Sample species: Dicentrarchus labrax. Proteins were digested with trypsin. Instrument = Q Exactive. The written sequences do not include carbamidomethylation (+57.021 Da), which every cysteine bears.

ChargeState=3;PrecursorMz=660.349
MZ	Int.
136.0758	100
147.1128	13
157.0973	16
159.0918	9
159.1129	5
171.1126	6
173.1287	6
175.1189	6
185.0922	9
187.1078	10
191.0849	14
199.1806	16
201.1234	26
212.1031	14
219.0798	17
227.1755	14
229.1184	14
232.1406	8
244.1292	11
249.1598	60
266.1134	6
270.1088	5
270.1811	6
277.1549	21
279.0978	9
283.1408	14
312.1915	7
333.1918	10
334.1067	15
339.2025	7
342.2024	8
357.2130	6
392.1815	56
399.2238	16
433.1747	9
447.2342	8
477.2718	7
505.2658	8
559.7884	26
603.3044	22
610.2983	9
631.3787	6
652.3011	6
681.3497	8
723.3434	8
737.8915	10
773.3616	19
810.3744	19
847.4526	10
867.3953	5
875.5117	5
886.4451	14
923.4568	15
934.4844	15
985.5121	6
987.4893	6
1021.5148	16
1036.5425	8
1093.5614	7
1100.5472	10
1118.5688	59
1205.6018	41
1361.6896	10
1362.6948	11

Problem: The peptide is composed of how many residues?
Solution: Residue count: 18.

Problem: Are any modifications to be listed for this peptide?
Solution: The answer is no.

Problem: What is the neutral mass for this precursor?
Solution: 1978.025 Da, calculated as (m/z − 1.00728) × 3.

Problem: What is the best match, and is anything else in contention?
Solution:
  LYDILGVSPSSSENELKK [high]

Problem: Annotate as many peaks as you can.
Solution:
- 147.1128: y1
- 631.3787: y5
- 847.4526: y7
- 934.4844: y8
- 1021.5148: y9
- 1118.5688: y10
- 559.7884: y10^2
- 1205.6018: y11
- 603.3044: y11^2
- 1361.6896: y13
- 681.3497: y13^2
- 737.8915: y14^2
- 277.1549: b2
- 392.1815: b3
- 505.2658: b4
- 249.1598: a2
- 477.2718: a4
- 157.0973: internal GV
- 159.1129: internal VS-28
- 171.1126: internal LG
- 185.0922: internal SP
- 187.1078: internal VS
- 199.1806: internal IL-28
- 201.1234: internal DI-28
- 227.1755: internal IL
- 229.1184: internal DI
- 244.1292: internal GVS
- 270.1811: internal LGV
- 279.0978: internal YD
- 342.2024: internal DIL
- 357.2130: internal LGVS
- 399.2238: internal DILG
- 136.0758: imm. Y
- 1362.6948: y13 13C
Probably mixed in: M(ox)ADVIYYNWK (2+, m/z 659.81): b2 219.0798, y2 333.1918, b3 334.1067, b4 433.1747, y3 447.2342, y4 610.2983, y5 773.3616, y6 886.4451, y7 985.5121, y8 1100.5472